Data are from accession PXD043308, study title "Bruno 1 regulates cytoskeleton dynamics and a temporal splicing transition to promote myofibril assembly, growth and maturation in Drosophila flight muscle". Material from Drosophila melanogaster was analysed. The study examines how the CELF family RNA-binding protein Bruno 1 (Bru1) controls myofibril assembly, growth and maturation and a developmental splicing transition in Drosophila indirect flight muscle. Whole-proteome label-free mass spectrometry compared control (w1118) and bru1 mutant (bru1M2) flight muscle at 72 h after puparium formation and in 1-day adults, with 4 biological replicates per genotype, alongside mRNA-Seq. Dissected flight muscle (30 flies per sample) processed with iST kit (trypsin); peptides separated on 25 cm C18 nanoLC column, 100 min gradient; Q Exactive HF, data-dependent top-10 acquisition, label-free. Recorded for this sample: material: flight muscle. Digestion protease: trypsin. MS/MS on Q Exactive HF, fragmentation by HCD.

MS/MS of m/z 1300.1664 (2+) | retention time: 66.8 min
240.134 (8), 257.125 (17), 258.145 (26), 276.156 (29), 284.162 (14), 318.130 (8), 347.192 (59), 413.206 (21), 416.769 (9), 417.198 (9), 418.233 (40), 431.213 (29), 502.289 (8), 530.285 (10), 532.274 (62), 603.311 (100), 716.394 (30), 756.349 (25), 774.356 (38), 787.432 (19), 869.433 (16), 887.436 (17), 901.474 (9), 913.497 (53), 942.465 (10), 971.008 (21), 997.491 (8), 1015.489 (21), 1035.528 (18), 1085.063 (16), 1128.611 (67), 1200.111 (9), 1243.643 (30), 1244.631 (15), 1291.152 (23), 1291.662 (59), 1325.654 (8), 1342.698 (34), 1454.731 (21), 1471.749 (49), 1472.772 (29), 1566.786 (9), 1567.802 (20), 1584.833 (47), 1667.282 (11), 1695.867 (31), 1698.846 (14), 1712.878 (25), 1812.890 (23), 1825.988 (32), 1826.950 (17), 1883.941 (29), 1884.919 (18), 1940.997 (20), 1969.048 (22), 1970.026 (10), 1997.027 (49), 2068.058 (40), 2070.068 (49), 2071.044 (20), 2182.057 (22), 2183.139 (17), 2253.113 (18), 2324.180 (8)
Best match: LSTEVEDLQLEVDRANAIANAAEK
P(correct): 99%
Modifications: none; Molecular formula: C109H183N31O42; Calculated monoisotopic mass: 2598.3137 Da; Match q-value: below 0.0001; Observed mass: 2598.318 Da; Order not fixed by the main ion series: L1-S2, T3-E4, R14-A15, E23-K24
Fragment matches:
240.134 8 ?
257.125 17 int(ANA)
258.145 26 y2-H2O
276.156 29 y2
284.162 14 b3-H2O
318.130 8 int(STE)
347.192 59 y3
413.206 21 b4-H2O
416.769 9 ?
417.198 9 int(STEV)
418.233 40 y4
431.213 29 b4
502.289 8 a5
530.285 10 b5
532.274 62 y5
603.311 100 y6
716.394 30 y7
756.349 25 b7-H2O
774.356 38 b7
787.432 19 y8
869.433 16 b8-H2O
887.436 17 b8
901.474 9 y9
913.497 53 y17^2+
942.465 10 b17^2+
971.008 21 y18^2+
997.491 8 b9-H2O
1015.489 21 b9
1035.528 18 y19^2+
1085.063 16 y20^2+
1128.611 67 y11
1200.111 9 y22^2+
1243.643 30 y12
1244.631 15 ?
1291.152 23 p-H2O^2+
1291.662 59 p-NH3^2+
1325.654 8 ?
1342.698 34 y13
1454.731 21 y14-NH3
1471.749 49 y14
1472.772 29 ?
1566.786 9 ?
1567.802 20 y15-NH3
1584.833 47 y15
1667.282 11 ?
1695.867 31 y16-NH3
1698.846 14 b15
1712.878 25 y16
1812.890 23 b16
1825.988 32 y17
1826.950 17 ?
1883.941 29 b17
1884.919 18 ?
1940.997 20 y18
1969.048 22 ?
1970.026 10 ?
1997.027 49 b18
2068.058 40 b19
2070.068 49 y19
2071.044 20 ?
2182.057 22 ?
2183.139 17 ?
2253.113 18 b21
2324.180 8 b22